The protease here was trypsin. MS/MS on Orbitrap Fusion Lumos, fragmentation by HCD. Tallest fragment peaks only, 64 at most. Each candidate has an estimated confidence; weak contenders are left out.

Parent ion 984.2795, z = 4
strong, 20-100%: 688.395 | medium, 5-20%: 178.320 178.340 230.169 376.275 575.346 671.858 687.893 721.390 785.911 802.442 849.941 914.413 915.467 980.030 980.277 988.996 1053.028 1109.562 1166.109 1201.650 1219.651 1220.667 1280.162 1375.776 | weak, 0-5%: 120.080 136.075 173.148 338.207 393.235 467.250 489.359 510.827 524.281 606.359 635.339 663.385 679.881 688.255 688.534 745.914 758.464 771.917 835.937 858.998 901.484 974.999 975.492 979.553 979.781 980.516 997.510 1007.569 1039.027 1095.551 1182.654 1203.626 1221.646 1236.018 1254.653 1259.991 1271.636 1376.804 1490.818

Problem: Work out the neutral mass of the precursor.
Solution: Neutral mass: 3933.089 Da; formula: (m/z − 1.00728) × 4.

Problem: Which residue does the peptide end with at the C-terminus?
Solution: Lysine, i.e. K.

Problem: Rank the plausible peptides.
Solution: (+229.16)-YMSSTDAK(+229.16)VEQMFQILLDPEEK(+229.16)GTEK(+229.16)
Est. probability: 99%
Not ruled out: none found

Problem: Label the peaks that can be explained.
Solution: imm(F) at 120.080; imm(Y) at 136.075; whole tag at 230.169; y1 at 376.275; b1 at 393.235; y5^2 at 510.827; b2 at 524.281; y6^2 at 575.346; y3 at 606.359; y4 at 663.385; b8^2 at 671.858; y8-NH3^2 at 679.881; y8^2 at 688.395; b9^2 at 721.390; y9^2 at 745.914; b10^2 at 785.911; y10^2 at 802.442; b11^2 at 849.941; y11^2 at 858.998; b6 at 914.413; b12^2 at 915.467; y13^2 at 979.553; parent-H2O^4 at 979.781; parent-NH3^4 at 980.030; parent-NH3^4 13C at 980.277; b13^2 at 988.996; y20^3 at 1007.569; b14^2 at 1053.028; b15^2 at 1109.562; b16^2 at 1166.109; y16^2 at 1182.654; b18-NH3^2 at 1271.636; b18^2 at 1280.162; y8 at 1375.776; y9 at 1490.818

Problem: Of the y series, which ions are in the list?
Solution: y1, y3, y4, y5, y6, y8, y9, y10, y11, y13, y16 and y20.